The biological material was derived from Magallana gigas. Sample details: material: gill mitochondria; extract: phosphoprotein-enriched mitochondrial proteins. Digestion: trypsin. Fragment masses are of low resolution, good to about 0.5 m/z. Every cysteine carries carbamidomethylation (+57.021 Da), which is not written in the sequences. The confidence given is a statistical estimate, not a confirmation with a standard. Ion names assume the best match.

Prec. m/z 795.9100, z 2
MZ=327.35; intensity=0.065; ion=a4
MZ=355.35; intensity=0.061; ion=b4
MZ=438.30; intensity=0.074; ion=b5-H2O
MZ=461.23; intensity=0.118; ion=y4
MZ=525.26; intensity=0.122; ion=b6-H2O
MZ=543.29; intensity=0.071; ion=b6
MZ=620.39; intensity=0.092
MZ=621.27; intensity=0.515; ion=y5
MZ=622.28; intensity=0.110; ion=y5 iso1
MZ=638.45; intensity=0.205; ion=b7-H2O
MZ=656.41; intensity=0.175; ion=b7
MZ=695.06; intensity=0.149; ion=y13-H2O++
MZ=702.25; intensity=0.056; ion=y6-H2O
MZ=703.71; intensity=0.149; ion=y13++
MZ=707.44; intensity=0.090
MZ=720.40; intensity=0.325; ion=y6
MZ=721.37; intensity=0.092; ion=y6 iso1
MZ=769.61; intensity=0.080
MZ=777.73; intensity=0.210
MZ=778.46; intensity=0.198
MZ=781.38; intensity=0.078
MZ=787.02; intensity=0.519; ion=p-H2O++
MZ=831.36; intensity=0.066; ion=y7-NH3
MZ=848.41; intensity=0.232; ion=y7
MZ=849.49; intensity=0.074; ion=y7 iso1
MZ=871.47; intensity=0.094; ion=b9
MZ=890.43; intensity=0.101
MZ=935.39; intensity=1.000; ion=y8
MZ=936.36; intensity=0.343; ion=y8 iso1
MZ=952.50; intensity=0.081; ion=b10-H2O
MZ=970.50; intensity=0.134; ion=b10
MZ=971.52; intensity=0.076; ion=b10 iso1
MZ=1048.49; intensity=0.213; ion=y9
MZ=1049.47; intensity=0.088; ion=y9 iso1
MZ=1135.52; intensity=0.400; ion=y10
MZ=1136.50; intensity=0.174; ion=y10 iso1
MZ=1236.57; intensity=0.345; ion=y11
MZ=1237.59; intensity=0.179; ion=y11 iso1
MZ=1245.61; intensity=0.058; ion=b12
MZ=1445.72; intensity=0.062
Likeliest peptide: IAGLTSLSQVCDQAK
Certainty: 0.99
Chemical formula: C66H115N19O24S
Calculated mass: 1589.8083 Da
Precursor mass error: -1.8 ppm
Matched intensity: 87%
Backbone bonds with an ion: 10 of 14
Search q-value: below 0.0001